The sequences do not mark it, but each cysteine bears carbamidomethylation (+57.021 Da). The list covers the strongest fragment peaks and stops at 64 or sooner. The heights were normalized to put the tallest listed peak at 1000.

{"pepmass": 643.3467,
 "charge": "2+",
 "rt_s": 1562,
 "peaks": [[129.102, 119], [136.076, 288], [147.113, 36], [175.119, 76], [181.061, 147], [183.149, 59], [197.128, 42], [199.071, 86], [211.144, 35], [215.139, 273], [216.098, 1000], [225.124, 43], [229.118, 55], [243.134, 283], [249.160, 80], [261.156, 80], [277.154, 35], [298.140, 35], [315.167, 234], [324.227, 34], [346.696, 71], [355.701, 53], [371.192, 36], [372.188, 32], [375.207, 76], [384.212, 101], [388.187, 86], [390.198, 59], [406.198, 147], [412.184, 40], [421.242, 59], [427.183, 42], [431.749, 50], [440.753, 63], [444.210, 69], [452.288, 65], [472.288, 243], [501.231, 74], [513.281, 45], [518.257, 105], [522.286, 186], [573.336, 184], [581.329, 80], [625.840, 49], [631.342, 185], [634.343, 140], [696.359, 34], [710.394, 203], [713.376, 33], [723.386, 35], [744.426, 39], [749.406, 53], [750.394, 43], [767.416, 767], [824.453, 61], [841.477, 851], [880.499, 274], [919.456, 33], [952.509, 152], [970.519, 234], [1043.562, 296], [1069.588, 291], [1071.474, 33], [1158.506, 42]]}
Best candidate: EIYIGHTPVTR
Match probability: 0.98
Close rivals: none in contention
Modifications: none
Elemental formula: C58H92N16O17
Mass error: -2.9 ppm
Intensity explained: 47%
Bond coverage: 7 of 10
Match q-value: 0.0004
Protein: Metallophosphoesterase (Fjoh_0884, A5FLK9)
Location: 182-192
Fragment matches: 767.416 is y7, 1043.562 is y9, 136.076 is imm Y, 243.134 is b2, 880.499 is y8, 215.139 is a2, 472.288 is y4, 710.394 is y6, 522.286 is y9 2+, 573.336 is y5, 406.198 is b3, 634.343 is precursor-H2O 2+, 384.212 is y7 2+, 388.187 is b3-H2O, 249.160 is int IY-CO, 375.207 is y7-H2O 2+, 175.119 is y1, 346.696 is y6-H2O 2+, 440.753 is y8 2+, 355.701 is y6 2+, 749.406 is y7-H2O, 431.749 is y8-H2O 2+, 513.281 is y9-H2O 2+, 225.124 is b2-H2O, 750.394 is y7-NH3, 197.128 is int PV, 277.154 is int IY
Apparently also in the isolation window: SQVEPILQENK (2+), giving 147.113 is y1, 216.098 is b2, 261.156 is y2, 315.167 is b3, 390.198 is y3, 444.210 is b4, 518.257 is y4, 631.342 is y5, 744.426 is y6, 841.477 is y7, 970.519 is y8, 1069.588 is y9

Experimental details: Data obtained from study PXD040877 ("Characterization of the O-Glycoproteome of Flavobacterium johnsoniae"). Sample from Flavobacterium johnsoniae UW101. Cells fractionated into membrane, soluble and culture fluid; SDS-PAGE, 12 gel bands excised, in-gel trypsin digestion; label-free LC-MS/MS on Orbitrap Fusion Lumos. Conditions of this sample: strain: UW101; extract: SDS-PAGE gel bands, trypsin digest. Digestion protease: trypsin. Measurements were performed with Orbitrap Fusion Lumos as the instrument.